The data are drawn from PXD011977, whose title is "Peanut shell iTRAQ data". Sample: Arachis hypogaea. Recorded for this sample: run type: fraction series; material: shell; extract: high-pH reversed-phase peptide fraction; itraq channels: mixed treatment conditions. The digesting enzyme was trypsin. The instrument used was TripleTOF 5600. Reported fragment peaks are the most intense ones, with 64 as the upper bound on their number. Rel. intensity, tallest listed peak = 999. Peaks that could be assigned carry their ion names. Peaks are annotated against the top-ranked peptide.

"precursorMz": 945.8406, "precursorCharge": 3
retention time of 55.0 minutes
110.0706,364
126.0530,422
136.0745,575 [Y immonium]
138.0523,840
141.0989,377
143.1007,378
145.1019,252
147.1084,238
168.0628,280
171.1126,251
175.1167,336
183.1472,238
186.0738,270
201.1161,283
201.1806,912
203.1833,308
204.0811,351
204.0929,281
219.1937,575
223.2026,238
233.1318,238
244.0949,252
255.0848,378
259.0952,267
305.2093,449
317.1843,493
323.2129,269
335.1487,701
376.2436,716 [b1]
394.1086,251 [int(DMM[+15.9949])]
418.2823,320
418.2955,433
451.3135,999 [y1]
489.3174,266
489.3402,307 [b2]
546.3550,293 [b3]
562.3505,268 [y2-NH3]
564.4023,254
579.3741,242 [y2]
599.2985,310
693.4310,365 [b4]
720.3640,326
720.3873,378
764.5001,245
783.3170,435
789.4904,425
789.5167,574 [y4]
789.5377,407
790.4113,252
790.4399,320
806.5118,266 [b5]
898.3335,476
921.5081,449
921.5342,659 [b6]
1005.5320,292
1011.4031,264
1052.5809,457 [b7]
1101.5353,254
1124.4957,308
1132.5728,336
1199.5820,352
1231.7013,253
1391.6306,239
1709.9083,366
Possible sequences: {"[+304.2054]-AIGFIDMM[+15.9949]IDYSIANAPLQK[+304.2054]": "95%"}
PTMs: an iTRAQ 8-plex tag on the N-terminus, oxidation on M8 and an iTRAQ 8-plex tag on K20
Monoisotopic mass: 2834.5172 Da
Bonds covered: 10 of 19
Neutral mass: 2834.500 Da
Order not shown by the fragments: M8-A16, P17-L18